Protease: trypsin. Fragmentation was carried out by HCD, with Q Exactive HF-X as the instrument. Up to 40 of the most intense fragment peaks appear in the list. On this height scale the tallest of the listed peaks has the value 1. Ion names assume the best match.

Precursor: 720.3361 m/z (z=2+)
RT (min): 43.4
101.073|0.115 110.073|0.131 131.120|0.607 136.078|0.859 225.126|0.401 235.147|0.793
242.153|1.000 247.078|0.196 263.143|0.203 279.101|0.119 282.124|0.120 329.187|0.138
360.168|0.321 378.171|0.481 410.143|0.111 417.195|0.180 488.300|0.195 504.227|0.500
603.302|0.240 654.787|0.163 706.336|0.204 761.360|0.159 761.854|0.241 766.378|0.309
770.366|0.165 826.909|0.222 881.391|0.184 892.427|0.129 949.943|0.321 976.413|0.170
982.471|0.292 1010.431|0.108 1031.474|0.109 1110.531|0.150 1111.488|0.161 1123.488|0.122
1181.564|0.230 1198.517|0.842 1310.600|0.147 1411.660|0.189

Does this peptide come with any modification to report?
Nope.

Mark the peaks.
mz,ion
360.168,y3
417.195,y4
504.227,y5
603.302,y6
881.391,y8
1010.431,y9
1111.488,y10
1198.517,y11
242.153,b2
329.187,b3
654.787,y12-H2O++
225.126,b2-NH3
279.101,internal DY
282.124,internal SGH
101.073,Q immonium
110.073,H immonium
136.078,Y immonium

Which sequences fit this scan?
IQSTEDYVSGHFG
P(correct): 99%
Could also be: none close
Likely co-fragmented peptide: VYDMLQTEAQSEYDANRK [z=3] - b2 263.143, b3 378.171, y4 488.300, y8 982.471, y9 1110.531, y10 1181.564, y12 1411.660